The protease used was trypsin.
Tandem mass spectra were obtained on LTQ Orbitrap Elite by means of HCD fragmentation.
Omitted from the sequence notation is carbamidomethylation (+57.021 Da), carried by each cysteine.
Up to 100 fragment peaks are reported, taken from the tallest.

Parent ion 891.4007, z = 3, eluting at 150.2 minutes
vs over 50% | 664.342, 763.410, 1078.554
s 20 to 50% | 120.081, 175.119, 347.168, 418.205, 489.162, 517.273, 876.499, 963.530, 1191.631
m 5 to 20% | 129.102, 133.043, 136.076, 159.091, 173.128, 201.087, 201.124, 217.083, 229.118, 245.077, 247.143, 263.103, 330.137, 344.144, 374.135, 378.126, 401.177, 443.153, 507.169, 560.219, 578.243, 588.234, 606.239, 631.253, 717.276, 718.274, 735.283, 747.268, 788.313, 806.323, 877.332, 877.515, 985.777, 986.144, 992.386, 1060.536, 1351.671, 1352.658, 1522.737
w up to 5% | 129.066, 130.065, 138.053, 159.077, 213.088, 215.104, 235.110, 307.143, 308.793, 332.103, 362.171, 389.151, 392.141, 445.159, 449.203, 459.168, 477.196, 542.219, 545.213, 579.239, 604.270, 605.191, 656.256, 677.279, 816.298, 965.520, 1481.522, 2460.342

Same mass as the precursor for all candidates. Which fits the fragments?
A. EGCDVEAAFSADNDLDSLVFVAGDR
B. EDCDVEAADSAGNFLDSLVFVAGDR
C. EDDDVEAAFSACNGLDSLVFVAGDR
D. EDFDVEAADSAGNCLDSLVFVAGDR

D, that is, EDFDVEAADSAGNCLDSLVFVAGDR.

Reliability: very high
Interpreted peaks:
175.119: y(1)
347.168: y(3)
418.205: y(4)
517.273: y(5)
664.342: y(6)
763.410: y(7)
876.499: y(8)
963.530: y(9)
1078.554: y(10)
1191.631: y(11)
1351.671: y(12)
1522.737: y(14)
245.077: b(2)
392.141: b(3)
507.169: b(4)
606.239: b(5)
735.283: b(6)
806.323: b(7)
992.386: b(9)
330.137: y(3)-NH3
401.177: y(4)-NH3
1060.536: y(10)-H2O
374.135: b(3)-H2O
489.162: b(4)-H2O
588.234: b(5)-H2O
717.276: b(6)-H2O
788.313: b(7)-H2O
217.083: a(2)
578.243: a(5)
129.066: internal AG
159.077: internal SA
173.128: internal SL-CO
201.087: internal EA
201.124: internal SL
215.104: internal DV
229.118: internal VE
235.110: internal DF-CO
247.143: internal VF
263.103: internal DF
332.103: internal GNC
344.144: internal DVE
362.171: internal FDV
389.151: internal CLD
477.196: internal DFDV
120.081: Imm-F
133.043: Imm-C(cam)